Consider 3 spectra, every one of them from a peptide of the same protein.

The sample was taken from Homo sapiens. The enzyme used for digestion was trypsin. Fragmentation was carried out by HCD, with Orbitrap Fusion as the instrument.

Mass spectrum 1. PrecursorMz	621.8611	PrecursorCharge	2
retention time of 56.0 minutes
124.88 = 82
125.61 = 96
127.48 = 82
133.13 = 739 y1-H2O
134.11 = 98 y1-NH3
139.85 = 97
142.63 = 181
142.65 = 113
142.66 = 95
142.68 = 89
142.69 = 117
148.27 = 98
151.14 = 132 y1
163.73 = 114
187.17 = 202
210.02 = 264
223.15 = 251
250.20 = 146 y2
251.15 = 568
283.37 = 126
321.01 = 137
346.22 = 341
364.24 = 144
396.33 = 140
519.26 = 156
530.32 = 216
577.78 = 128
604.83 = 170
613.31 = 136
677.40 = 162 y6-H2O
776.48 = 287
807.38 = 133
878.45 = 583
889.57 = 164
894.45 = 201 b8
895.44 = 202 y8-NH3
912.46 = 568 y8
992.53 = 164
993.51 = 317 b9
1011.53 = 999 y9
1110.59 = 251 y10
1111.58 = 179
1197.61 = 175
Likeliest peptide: K(+4)VVGC(cam)SC(cam)VVVK(+4)
Estimated confidence: 99%
Runners-up: nothing close

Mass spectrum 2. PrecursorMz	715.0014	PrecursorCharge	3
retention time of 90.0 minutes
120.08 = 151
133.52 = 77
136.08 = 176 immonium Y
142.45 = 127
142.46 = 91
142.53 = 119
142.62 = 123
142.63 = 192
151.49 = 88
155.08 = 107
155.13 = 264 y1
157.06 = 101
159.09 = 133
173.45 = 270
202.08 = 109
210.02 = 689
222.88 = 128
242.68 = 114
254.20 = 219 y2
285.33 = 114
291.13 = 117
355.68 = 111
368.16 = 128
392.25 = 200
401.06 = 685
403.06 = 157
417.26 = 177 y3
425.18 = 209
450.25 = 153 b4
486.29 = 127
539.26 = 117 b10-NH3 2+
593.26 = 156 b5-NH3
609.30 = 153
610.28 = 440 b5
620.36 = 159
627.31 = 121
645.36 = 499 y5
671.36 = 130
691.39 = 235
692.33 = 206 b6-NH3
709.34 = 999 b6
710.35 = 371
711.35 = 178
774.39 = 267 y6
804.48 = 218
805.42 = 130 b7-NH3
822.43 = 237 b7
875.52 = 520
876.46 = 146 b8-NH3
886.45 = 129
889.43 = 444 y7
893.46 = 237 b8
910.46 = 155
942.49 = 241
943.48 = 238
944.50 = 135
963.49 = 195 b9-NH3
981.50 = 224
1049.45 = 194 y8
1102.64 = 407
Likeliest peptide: QAHLC(cam)VLASNC(cam)DEPMYVK(+8)
Estimated confidence: 99%
Runners-up: nothing close

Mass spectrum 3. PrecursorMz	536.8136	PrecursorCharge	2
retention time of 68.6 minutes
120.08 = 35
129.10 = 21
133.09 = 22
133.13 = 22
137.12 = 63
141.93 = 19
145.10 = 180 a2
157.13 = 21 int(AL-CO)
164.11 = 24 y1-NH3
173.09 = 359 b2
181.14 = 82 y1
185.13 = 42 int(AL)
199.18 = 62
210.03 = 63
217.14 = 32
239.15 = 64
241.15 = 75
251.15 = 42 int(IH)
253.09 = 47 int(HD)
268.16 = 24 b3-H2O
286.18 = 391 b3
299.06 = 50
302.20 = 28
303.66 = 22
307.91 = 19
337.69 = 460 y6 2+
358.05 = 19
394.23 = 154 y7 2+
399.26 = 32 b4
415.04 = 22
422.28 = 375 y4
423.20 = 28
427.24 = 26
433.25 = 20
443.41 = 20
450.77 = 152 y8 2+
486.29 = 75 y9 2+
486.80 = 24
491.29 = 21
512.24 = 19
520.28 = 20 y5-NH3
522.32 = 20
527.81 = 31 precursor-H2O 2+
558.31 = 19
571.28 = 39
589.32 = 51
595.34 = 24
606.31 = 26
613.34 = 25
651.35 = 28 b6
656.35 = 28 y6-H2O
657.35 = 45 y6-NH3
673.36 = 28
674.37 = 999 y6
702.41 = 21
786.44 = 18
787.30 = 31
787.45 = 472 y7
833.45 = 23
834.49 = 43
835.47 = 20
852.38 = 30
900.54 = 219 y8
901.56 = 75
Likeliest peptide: TALIHDGLAR(+6)
Estimated confidence: 99%
Runners-up: nothing close

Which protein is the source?
Small ribosomal subunit protein eS12 (RPS12, P25398).

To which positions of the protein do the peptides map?
TALIHDGLAR (24-33), QAHLCVLASNCDEPMYVK (46-63), KVVGCSCVVVK (102-112).

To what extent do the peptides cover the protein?
The peptides cover 39 of the 132 residues, i.e. 30%.